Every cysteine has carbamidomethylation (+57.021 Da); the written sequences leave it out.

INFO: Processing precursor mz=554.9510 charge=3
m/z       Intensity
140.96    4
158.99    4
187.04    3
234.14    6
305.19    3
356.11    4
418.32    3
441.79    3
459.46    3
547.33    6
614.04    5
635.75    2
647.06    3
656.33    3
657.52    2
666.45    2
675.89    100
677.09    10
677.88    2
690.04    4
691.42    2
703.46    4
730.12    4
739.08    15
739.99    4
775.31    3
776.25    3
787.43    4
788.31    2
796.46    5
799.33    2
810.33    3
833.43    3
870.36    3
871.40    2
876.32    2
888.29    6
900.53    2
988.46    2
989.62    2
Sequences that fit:
#1 ADALREMTVEELASK: 0.99
Mods: none
Calculated monoisotopic mass: 1661.8294 Da
Error: +1.0 ppm
Intensity explained: 69%
From protein: Large ribosomal subunit protein uL29 (rpmC, D6GQ64)
Organism: Filifactor alocis
Fragment matches: y2 234.14, y3 305.19, y4 418.32, y5 547.33, y6 675.89, y7 775.31, y8 876.32, y11(2+) 647.06, y12(2+) 703.46, y13(2+) 739.08, y14(2+) 796.46, b2 187.04, b6 656.33, b8 888.29, b8-H2O 870.36, a2 158.99

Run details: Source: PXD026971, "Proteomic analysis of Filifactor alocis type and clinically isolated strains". Taxonomy: Filifactor alocis. Recorded for this sample: material: cells; medium: fastidious anaerobe agar; time: 3 days; extract: tryptic digest (PreOmics iST). The protein sample was treated with trypsin for digestion. Which instrument and fragmentation? Orbitrap Fusion and HCD. Low-resolution MS/MS; allow 0.5 m/z on fragment masses.